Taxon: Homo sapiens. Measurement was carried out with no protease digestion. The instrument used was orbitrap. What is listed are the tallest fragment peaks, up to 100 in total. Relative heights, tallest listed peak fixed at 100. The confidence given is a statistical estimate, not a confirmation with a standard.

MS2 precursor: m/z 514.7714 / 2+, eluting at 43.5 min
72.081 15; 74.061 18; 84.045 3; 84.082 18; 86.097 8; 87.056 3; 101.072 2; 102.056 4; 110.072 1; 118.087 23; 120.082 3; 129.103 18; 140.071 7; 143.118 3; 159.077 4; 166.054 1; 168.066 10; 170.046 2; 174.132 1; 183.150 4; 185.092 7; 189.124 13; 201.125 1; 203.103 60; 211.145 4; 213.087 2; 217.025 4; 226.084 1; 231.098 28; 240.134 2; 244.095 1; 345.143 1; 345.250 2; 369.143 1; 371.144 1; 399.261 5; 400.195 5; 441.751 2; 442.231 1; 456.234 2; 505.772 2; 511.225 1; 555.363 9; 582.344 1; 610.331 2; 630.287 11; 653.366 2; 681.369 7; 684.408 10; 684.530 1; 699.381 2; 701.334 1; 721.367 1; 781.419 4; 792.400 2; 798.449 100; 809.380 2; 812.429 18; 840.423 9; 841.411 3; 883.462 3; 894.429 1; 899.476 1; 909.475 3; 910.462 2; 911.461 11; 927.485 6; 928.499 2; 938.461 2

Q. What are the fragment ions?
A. 72.081 immonium V; 74.061 a1; 84.045 immonium E-H2O; 86.097 immonium L/I; 87.056 immonium N; 102.056 immonium E; 118.087 y1; 183.150 PL-CO internal; 189.124 y2; 203.103 a2; 211.145 PL internal; 213.087 b2-H2O; 226.084 EN-H2O internal; 231.098 b2; 244.095 EN internal; 345.143 b3; 399.261 y4; 400.195 NER internal; 456.234 b8(2+); 505.772 precursor-H2O(2+); 555.363 y5; 630.287 b5; 684.408 y6; 781.419 y7-NH3; 798.449 y7; 812.429 a7; 840.423 b7; 883.462 a8; 894.429 b8-NH3; 909.475 y8-H2O; 910.462 y8-NH3; 911.461 b8; 927.485 y8

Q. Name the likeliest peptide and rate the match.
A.
  TENERPLAV [99%]

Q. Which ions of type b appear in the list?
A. b2, b3, b5, b7 and b8.

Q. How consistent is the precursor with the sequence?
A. With a calculated m/z of 514.7722, the error comes to -1.5 ppm.

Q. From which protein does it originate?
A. GRAM domain-containing protein 4 (GRAMD4, Q6IC98), residues 454 to 462.

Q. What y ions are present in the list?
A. y1, y2, y4, y5, y6, y7 and y8.